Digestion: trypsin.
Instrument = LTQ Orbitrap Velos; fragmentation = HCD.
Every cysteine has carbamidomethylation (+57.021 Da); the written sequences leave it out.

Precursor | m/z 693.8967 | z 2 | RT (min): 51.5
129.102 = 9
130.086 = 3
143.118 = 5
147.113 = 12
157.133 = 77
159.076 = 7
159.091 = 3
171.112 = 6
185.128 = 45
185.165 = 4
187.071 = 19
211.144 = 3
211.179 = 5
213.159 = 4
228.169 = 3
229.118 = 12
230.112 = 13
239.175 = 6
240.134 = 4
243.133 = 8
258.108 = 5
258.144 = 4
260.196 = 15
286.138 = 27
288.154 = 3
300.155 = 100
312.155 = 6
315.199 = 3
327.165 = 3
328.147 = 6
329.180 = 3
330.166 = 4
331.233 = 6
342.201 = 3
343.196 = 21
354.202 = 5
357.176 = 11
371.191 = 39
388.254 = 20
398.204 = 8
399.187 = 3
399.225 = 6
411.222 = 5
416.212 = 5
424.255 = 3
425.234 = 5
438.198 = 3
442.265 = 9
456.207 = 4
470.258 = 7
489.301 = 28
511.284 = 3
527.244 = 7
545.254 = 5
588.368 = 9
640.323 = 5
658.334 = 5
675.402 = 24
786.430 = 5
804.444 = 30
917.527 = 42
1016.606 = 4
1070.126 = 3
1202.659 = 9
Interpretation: ALDAVIESVTGALK
How sure: secure
Could also be: none found
Formula: C61H107N15O21
Calculated mass: 1385.7766 Da
Precursor error: +1.6 ppm
Intensity explained: 84%
Cleavages seen: 12 of 13
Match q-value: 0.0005
Measured neutral mass: 1385.779 Da
Order taken from the database: A1-L2
Assignments: y1-H2O = 129.102; y1-NH3 = 130.086; int AV-CO = 143.118; y1 = 147.113; a2 = 157.133; int TG = 159.076; int AV = 171.112; b2 = 185.128; int VI-CO = 185.165; int DA = 187.071; int VI = 213.159; int LD = 229.118; int TGA = 230.112; int VTG-H2O = 240.134; int IE = 243.133; int VTG = 258.144; y2 = 260.196; int DAV = 286.138; int SVT = 288.154; b3 = 300.155; int IES-H2O = 312.155; int VTGA = 329.180; int IES = 330.166; y3 = 331.233; int VIE = 342.201; a4 = 343.196; b4 = 371.191; y4 = 388.254; int LDAV = 399.225; a5 = 442.265; b5 = 470.258; y5 = 489.301; y6 = 588.368; y7 = 675.402; y8-H2O = 786.430; y8 = 804.444; y9 = 917.527; y12 = 1202.659